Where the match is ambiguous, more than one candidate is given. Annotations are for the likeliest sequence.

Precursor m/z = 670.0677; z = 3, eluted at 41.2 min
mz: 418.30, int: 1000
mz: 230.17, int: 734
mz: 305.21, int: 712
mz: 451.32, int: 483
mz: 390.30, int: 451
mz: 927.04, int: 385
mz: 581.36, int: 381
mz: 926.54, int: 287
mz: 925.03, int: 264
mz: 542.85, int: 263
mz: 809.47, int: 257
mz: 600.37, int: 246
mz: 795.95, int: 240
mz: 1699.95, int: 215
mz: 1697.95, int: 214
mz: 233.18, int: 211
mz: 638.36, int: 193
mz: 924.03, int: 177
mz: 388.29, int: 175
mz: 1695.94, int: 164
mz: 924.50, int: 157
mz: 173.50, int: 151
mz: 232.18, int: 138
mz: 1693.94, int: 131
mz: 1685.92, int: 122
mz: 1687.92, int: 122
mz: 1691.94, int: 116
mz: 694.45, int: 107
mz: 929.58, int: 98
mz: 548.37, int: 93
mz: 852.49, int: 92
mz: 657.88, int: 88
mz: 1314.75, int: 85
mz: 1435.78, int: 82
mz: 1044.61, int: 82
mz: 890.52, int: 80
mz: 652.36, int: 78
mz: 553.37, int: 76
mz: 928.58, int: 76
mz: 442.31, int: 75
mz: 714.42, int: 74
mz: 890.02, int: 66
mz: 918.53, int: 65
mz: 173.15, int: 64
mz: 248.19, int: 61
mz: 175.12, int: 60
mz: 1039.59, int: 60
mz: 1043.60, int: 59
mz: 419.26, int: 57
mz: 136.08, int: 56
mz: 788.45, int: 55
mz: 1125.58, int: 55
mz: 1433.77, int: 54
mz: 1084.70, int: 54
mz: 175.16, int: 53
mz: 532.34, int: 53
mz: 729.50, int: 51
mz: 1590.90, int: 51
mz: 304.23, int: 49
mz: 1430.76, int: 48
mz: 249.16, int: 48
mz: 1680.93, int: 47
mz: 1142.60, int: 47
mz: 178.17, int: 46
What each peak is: y1 = 451.32, y2++ = 442.31, y4 = 1084.70, y4++ = 542.85, y5++ = 600.37, y6 = 1314.75, y6++ = 657.88, y7++ = 714.42, y8 = 1590.90, y8++ = 795.95, b1 = 418.30, b2 = 581.36, b3 = 694.45, b4 = 809.47, b5 = 924.50, b7 = 1125.58, a1 = 390.30, a2 = 553.37, imm(Y) = 136.08, cleaved tag = 305.21
Candidates, best first:
- [TMTpro]-IYIDDSNK[TMTpro]K[TMTpro] | confident
Modifications: a TMTpro tag on the N-terminus, a TMTpro tag on K8 and a TMTpro tag on K9 | Chemical formula: C72[13C]21H153N15[15N]6O26 | Monoisotopic mass: 2007.1822 Da | Mass error: -0.5 ppm | Measured neutral mass: 2007.181 Da | Order not fixed by the main ion series: S6-N7

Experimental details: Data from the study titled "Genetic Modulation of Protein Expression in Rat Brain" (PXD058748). This one is from Rattus norvegicus. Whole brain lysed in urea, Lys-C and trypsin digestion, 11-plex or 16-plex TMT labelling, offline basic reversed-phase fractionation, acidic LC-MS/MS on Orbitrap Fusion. The sample: material: whole brain. The proteins had been digested by trypsin. Recorded with HCD fragmentation (instrument: Orbitrap Fusion).